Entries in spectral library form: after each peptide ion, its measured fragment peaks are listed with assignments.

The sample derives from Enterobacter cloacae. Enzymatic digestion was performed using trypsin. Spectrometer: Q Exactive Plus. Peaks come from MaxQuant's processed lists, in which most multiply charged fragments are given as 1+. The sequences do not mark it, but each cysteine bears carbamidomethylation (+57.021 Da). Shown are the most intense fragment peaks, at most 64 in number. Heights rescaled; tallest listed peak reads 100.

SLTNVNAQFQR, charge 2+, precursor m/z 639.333
101.072=8% Imm-Q
102.056=19%
110.072=29%
112.088=6% Imm-R-NH3
120.081=17% Imm-F
127.087=9%
129.067=9%
129.103=31%
130.087=8%
136.076=27%
147.113=13%
173.129=46% a2
175.119=41% y1
185.166=9%
186.125=6%
197.130=9%
198.088=6%
201.124=26% b2
202.083=39%
214.120=7%
215.140=9%
216.099=17%
228.135=8%
243.135=9%
284.162=9% b3-H2O
288.204=10%
303.178=8% y2
308.106=8%
333.189=67%
369.672=11%
375.205=8%
384.670=7%
398.203=13% b4-H2O
448.189=12%
450.246=11% y3
486.270=11%
489.771=7%
497.726=8%
534.973=7%
560.282=23%
562.260=55%
578.305=13% y4
649.344=17% y5
675.348=19%
676.345=32%
739.336=25%
763.387=70% y6
766.323=15%
787.369=13%
804.387=22%
805.386=55%
862.457=28% y7
895.364=6%
896.374=100%
903.436=10%
917.464=7%
918.470=31%
935.512=15%
967.450=15%
976.491=27% y8
978.511=12%
994.438=9%
995.441=42%
1077.534=27%
Chance of being right: 99%

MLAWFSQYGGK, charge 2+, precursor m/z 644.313
101.072=11% Imm-Q
102.056=12%
104.054=24% Imm-M
110.072=36%
120.082=44% Imm-F
127.087=16%
129.066=6%
129.103=50% y1-H2O
130.087=6% y1-NH3
133.043=9%
136.076=34% Imm-Y
143.118=10%
147.113=14% y1
157.098=8%
157.134=28% int LA-CO
159.092=27% Imm-W
171.114=8%
172.116=17%
173.130=15%
175.120=36%
183.113=9%
185.129=41% int LA
187.087=7%
197.129=6%
199.181=6%
200.140=11%
201.124=8%
204.136=6% y2
217.138=100% a2
230.130=9% int AW-CO
240.135=8%
243.135=11%
245.133=42% b2
258.124=8% int AW
260.199=6%
261.158=12% y3
289.163=10%
316.171=23% b3
356.147=6%
371.137=29%
424.218=22% y4
447.225=15%
530.309=12%
535.255=6% y5-NH3
560.306=13%
639.308=37% y6
647.347=6%
673.386=12%
702.351=12%
703.358=24%
714.377=10%
717.414=18%
748.351=7%
769.349=11% y7-NH3
786.379=66% y7
815.407=8%
816.424=8%
859.480=7%
972.461=39% y8
1032.549=7%
1043.500=53% y9
1103.593=16%
1156.565=9% y10
1267.630=7%
Chance of being right: 99%

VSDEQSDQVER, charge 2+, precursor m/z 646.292
90.948=5%
101.072=6% Imm-Q
108.568=3%
110.072=4%
120.082=12%
127.088=6%
129.103=11%
136.076=6%
147.113=7%
157.062=6%
157.133=10%
159.114=26% a2
175.072=6% int SD-CO
175.120=47% y1
187.109=25% b2
203.067=18% int SD
203.705=4%
217.081=8% int DE-CO
240.099=5% int EQ-H2O
245.077=19% int DE
258.109=4% int EQ
284.125=12% b3-H2O
302.137=16% b3
304.163=23% y2
314.100=5% int SDE-H2O
332.111=8% int SDE
395.157=4%
403.230=14% y3
422.205=6% y7-H2O^2
431.178=8% b4
519.274=4%
531.292=26% y4
542.190=6%
576.286=16%
602.362=4%
603.346=21%
606.233=11%
615.241=24%
624.304=5%
628.276=12%
628.378=11%
629.354=6%
733.351=100% y6
796.376=7%
844.381=13% y7-NH3
845.365=5%
861.403=74% y7
883.399=6%
972.435=7% y8-H2O
990.454=33% y8
991.435=12%
1088.453=6% y9-NH3
1105.477=42% y9
1106.460=17%
1191.535=6%
1192.510=43% y10
1193.493=17%
1202.479=5%
1255.521=10%
Chance of being right: 99%

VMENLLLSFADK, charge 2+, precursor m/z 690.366
101.072=8%
102.056=9% Imm-E
104.053=12% Imm-M
110.072=12%
120.081=55% Imm-F
127.087=28%
129.103=24% y1-H2O
130.087=6% y1-NH3
136.076=18%
143.119=6%
147.113=13% y1
155.083=7%
155.118=67%
157.134=13%
159.092=23%
169.098=6%
173.129=10% int LS-CO
175.120=22%
183.113=6% int LS-H2O
185.129=10%
199.181=6% int LL-CO
201.124=10% int LS
203.122=100% a2
226.083=6% int EN-H2O
227.177=6% int LL
228.135=10% int NL
231.117=43% b2
235.109=7% int SF
244.093=11% int EN
260.115=12%
261.092=13% int ME
262.140=14% y2
300.154=6%
304.161=11%
333.178=19% y3
339.168=8% int ENL-H2O
357.178=15% int ENL
375.135=14% int MEN
460.222=6%
470.260=10% int ENLL
474.203=7% b4
480.245=25% y4
488.219=8% int MENL
542.268=10%
566.276=18%
567.279=69% y5
587.287=9% b5
599.295=18%
672.367=6%
673.355=24%
680.364=71% y6
682.359=7% b6-H2O
714.320=12%
731.387=35%
785.355=26%
793.449=80% y7
881.420=12%
906.541=27%
939.436=7%
1020.575=38% y9
1132.580=17%
1149.618=86% y10
1280.632=6%
1281.649=7%
Chance of being right: 99%

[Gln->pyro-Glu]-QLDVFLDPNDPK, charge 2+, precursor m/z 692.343
120.081=13% Imm-F
129.103=4% y1-H2O
136.076=2%
147.113=3% y1
157.134=1%
171.150=7%
175.119=2%
187.108=17% int DV-CO
197.129=5% a2
199.145=3%
212.104=2% int PN
215.103=2% int DV
219.150=3% int VF-CO
225.124=11% b2
226.155=5% y2-H2O
233.165=5% int FL-CO
244.166=52% y2
247.145=2% int VF
261.160=3% int FL
312.156=2% a3
314.171=1%
327.131=32% int DPN
330.130=3%
340.151=32% b3
359.193=4% y3
362.171=1% int DVF
376.188=6% int FLD
393.214=4%
411.225=61% a4
424.133=2%
429.199=4%
439.220=50% b4
442.157=17% int DPND
473.239=4% y4
540.282=2%
552.280=2% y5-H2O
553.265=5% y5-NH3
555.242=5%
558.295=2% a5
566.368=3%
570.290=100% y5
586.289=9% b5
625.336=3%
667.307=1% y6-H2O
668.291=2% y6-NH3
671.383=2%
679.453=4%
685.317=34% y6
702.311=15%
707.387=2%
739.364=1%
740.361=4%
798.401=34% y7
852.447=2%
853.446=3%
854.450=5%
885.514=2%
945.470=42% y8
956.557=3%
1068.550=3%
1183.574=12%
1367.653=1%
1514.728=2%
1661.794=2%
Chance of being right: 99%